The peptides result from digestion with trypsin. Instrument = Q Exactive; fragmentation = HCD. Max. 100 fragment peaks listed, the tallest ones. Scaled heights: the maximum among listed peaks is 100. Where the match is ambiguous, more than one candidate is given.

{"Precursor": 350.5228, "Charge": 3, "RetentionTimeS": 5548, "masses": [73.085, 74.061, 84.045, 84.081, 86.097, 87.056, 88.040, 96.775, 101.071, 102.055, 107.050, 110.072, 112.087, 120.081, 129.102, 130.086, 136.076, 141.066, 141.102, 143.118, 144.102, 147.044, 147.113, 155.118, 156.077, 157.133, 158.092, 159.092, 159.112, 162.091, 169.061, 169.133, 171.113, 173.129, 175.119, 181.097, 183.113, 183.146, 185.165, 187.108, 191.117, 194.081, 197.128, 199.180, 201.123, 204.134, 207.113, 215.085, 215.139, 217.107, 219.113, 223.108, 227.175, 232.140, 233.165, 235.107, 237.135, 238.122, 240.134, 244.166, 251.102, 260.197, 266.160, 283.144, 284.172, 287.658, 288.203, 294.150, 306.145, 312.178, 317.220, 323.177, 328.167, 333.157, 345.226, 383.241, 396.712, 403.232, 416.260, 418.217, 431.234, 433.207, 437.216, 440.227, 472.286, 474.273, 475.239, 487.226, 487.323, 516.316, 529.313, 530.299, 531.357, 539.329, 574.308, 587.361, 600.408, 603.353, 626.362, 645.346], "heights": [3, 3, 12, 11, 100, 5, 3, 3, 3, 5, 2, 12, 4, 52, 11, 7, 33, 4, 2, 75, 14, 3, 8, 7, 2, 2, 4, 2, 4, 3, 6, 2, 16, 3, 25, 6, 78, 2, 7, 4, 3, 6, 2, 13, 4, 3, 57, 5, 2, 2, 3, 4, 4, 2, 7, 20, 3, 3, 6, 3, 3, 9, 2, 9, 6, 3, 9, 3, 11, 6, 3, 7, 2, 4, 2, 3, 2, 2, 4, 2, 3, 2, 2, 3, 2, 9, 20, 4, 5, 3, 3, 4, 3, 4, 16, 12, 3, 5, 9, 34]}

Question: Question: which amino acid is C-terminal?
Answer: Arginine [R].

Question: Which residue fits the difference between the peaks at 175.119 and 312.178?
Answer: The two peaks differ by 137.059; this matches histidine (H), residue mass 137.059.

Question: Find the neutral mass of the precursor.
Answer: With 1.00728 as the proton mass, (m/z − 1.00728) × 3 = 1048.547 Da.

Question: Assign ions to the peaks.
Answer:
imm(H): 110.07
imm(R-NH3): 112.09
imm(F): 120.08
imm(Y): 136.08
a2: 143.12
y1-NH3: 158.09
b2: 171.11
y1: 175.12
y3++: 238.12
b3-H2O: 240.13
y4++: 287.66
internal SFA: 306.15
y2: 312.18
y5++: 323.18
y6++: 396.71
y7++: 440.23
y3: 475.24
y4: 574.31
y5: 645.35

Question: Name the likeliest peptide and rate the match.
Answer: {"AVSFAVYHR": 0.99}

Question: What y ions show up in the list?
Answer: y1, y2, y3, y4, y5, y6 and y7.